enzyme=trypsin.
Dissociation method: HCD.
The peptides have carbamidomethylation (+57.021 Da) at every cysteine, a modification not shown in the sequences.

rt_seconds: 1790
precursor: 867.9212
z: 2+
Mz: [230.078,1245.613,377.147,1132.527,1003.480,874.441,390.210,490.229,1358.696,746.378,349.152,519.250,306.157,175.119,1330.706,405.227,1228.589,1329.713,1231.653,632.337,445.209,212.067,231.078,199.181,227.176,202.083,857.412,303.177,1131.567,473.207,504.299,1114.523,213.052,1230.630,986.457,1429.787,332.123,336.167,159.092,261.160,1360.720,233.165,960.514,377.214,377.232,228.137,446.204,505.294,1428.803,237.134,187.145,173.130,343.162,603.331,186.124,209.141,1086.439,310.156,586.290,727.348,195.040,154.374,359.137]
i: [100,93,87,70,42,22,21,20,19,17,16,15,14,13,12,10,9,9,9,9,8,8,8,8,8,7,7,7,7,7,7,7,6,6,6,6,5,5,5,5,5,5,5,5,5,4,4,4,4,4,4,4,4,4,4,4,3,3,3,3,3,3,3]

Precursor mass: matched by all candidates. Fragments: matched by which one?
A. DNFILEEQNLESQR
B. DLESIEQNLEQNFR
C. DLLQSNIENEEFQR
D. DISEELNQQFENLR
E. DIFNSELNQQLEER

Answer: A

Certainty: 99%
Peak identities:
- 175.119: y1
- 303.177: y2
- 390.210: y3
- 519.250: y4
- 632.337: y5
- 746.378: y6
- 874.441: y7
- 1003.480: y8
- 1132.527: y9
- 1245.613: y10
- 1358.696: y11
- 230.078: b2
- 377.147: b3
- 490.229: b4
- 857.412: y7-NH3
- 986.457: y8-NH3
- 1114.523: y9-H2O
- 1228.589: y10-NH3
- 212.067: b2-H2O
- 213.052: b2-NH3
- 359.137: b3-H2O
- 473.207: b4-NH3
- 586.290: b5-NH3
- 202.083: a2
- 349.152: a3
- 199.181: internal-IL-CO
- 227.176: internal-IL
- 228.137: internal-NL
- 233.165: internal-FI-CO
- 261.160: internal-FI
- 231.078: b2 13C